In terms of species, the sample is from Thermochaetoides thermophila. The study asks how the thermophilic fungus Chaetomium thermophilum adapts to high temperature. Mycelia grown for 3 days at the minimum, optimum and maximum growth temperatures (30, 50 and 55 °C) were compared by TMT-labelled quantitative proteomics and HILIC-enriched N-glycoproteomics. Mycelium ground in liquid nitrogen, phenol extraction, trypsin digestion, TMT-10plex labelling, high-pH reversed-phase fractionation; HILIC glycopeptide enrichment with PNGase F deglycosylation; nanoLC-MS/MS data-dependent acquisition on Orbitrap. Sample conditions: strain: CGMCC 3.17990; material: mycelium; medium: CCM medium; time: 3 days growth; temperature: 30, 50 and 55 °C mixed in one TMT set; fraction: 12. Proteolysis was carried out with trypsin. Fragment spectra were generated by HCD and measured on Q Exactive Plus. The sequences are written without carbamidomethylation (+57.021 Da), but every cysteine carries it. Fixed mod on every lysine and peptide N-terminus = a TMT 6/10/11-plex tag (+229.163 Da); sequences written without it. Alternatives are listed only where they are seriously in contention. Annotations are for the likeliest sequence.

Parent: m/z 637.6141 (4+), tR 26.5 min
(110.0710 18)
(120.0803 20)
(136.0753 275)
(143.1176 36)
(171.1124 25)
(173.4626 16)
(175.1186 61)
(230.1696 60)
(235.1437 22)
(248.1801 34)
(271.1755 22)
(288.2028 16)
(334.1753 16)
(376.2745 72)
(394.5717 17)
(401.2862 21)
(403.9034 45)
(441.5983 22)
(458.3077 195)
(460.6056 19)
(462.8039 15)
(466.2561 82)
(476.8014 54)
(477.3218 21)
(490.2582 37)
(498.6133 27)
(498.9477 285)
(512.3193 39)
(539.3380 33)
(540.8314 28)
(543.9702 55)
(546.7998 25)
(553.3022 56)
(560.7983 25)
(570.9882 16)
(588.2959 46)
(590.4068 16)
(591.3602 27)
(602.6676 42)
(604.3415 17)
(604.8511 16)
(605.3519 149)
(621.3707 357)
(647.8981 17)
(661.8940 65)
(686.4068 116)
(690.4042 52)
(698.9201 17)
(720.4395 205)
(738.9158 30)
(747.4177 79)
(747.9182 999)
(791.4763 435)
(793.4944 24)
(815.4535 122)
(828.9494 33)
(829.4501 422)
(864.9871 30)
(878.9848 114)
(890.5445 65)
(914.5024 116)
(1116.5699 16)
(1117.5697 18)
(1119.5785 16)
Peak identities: b10++ 747.92; y7 791.48; b11++ 829.45; y5 621.37; b10+++ 498.95; immonium Y 136.08; y6 720.44; y4 458.31; b7++ 605.35; b13++ 914.50; b12++ 878.98; b8++ 661.89; y8 890.54; y1 175.12; whole tag 230.17; b11+++ 553.30; b4++ 476.80; b9++ 690.40; b7+++ 403.90; b5++ 512.32; internal LG-CO 143.12; b10-H2O++ 738.92; b6++ 540.83; internal LG 171.11; b8+++ 441.60; y2-NH3 271.18; y3 401.29; b9+++ 460.61; immonium H 110.07; y5-NH3 604.34; y2 288.20; internal YVA 334.18
Potential peptides:
1) VKEHAGELGDYVAVYGILR - 99%
Chemical formula: C111[13C]8H189N27[15N]2O32
Calculated mass: 2546.4263 Da
Precursor mass error: +0.4 ppm
Intensity explained: 79%
Cleavages seen: 15 of 18
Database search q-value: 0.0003
Protein match: 6-phosphogluconate dehydrogenase NADP-binding domain-containing protein (CTHT_0032980, G0S5H5)
Protein's organism: Chaetomium thermophilum
Precursor neutral mass: 2546.427 Da